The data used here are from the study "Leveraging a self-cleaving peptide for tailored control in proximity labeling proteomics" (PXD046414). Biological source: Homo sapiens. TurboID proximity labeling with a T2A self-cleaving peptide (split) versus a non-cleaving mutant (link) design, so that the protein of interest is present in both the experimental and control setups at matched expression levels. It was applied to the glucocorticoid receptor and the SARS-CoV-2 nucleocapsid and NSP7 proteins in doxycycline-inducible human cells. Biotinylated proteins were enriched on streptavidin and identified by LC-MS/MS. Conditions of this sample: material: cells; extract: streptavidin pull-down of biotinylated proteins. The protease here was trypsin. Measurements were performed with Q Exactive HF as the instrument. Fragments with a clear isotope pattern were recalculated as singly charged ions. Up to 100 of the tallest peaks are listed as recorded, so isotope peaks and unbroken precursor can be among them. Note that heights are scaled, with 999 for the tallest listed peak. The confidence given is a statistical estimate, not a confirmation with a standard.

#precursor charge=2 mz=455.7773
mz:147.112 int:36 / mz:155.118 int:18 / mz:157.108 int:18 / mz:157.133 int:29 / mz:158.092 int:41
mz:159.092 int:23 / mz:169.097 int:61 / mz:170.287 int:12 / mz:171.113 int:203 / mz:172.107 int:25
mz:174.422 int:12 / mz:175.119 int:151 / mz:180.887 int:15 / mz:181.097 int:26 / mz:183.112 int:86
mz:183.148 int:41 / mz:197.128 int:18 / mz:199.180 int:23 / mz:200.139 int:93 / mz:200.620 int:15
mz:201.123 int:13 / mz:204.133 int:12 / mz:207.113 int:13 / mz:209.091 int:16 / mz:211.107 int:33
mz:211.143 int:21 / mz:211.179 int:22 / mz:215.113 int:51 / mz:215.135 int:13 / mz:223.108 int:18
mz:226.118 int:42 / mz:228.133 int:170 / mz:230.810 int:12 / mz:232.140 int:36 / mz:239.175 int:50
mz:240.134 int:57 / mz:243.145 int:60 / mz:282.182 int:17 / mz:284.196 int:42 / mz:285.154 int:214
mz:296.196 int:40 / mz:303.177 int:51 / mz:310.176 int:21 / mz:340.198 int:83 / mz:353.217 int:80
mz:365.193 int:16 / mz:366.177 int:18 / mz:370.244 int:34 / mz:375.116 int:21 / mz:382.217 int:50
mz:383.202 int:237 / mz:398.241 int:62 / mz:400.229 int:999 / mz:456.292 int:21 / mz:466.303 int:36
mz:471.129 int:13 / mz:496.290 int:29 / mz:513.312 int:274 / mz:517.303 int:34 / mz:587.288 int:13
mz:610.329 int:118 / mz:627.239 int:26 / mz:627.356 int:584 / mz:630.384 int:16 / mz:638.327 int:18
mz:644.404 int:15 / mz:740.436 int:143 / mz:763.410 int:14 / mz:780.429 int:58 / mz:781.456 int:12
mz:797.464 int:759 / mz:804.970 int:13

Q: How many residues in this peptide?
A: Peptide length = 9 residues.

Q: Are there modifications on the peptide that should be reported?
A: No, none to report.

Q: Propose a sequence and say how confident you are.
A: IGLNLPAGR (fairly confident, 90%) or LGLNLPAGR (doubtful, 10%)
Leucine and isoleucine cannot be told apart here.

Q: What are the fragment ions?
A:
400.23  y4
797.46  y8
627.36  y6
513.31  y5
383.20  y4-NH3
285.15  int. GLN
171.11  b2
228.13  int. LN
175.12  y1
740.44  y7
610.33  y6-NH3
200.14  int. LN-CO
398.24  b4
169.10  int. PA
780.43  y8-NH3
215.11  y2-NH3
303.18  y3
382.22  y4-H2O
284.20  b3
226.12  int. PAG
158.09  y1-NH3
183.15  int. LP-CO
232.14  y2
370.24  a4
496.29  y5-NH3
211.14  int. LP
157.11  y1-H2O
282.18  int. LPA
200.62  y4²⁺